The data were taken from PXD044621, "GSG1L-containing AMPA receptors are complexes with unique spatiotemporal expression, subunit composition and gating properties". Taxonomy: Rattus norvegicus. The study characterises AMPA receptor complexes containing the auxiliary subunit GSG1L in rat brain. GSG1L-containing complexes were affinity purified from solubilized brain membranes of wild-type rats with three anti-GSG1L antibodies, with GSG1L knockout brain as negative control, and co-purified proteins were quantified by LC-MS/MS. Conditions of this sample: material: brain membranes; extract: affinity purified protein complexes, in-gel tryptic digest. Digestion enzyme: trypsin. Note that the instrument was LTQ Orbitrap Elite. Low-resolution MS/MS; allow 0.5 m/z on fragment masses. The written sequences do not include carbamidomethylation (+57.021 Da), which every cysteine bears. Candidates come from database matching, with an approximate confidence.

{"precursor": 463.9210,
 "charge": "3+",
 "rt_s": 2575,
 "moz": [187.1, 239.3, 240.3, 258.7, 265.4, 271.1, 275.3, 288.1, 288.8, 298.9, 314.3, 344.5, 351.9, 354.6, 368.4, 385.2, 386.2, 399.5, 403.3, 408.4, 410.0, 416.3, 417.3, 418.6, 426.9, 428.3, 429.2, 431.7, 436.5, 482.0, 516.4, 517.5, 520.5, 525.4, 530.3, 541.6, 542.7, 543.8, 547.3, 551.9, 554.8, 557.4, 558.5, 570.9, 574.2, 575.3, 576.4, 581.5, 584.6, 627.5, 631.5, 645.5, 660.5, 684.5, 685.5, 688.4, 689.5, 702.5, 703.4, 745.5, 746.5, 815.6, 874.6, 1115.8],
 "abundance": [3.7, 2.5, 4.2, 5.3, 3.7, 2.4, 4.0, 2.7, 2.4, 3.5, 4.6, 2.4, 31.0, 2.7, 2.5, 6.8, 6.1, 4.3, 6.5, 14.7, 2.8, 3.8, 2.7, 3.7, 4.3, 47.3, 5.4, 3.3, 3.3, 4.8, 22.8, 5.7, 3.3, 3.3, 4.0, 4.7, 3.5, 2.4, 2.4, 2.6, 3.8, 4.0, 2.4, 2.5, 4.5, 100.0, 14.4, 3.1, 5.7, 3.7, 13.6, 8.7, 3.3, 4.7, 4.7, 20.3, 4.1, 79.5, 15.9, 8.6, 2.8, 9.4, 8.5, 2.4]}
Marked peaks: y2 +KK 275.3 | y3 +Q 403.3 | y4 +L 516.4 | y4(2+) 258.7 | y5 +E 645.5 | y6 +G 702.5 | y6(2+) 351.9 | y7 +L 815.6 | y7(2+) 408.4 | y8(2+) +F 482.0 | b3 +[+27.9949]-RNE 428.3 | b4 +F 575.3 | b5 +L 688.4 | b6 +G 745.5 | b7 +E 874.6 | y5-H2O 627.5 | y6-H2O 684.5 | a2 271.1 | b3 isotope 429.2 | y4 isotope 517.5 | b4 isotope 576.4 | b5 isotope 689.5 | y6 isotope 703.4 | b6 isotope 746.5
Possible peptides:
  [+27.9949]-RNEFLGELQKK, probability 85%
Elemental formula: C61H100N18O19
Precursor mass error: -0.0 ppm
Explained intensity: 74%
Bond coverage: 7 of 10
Order taken from the database: R1-E3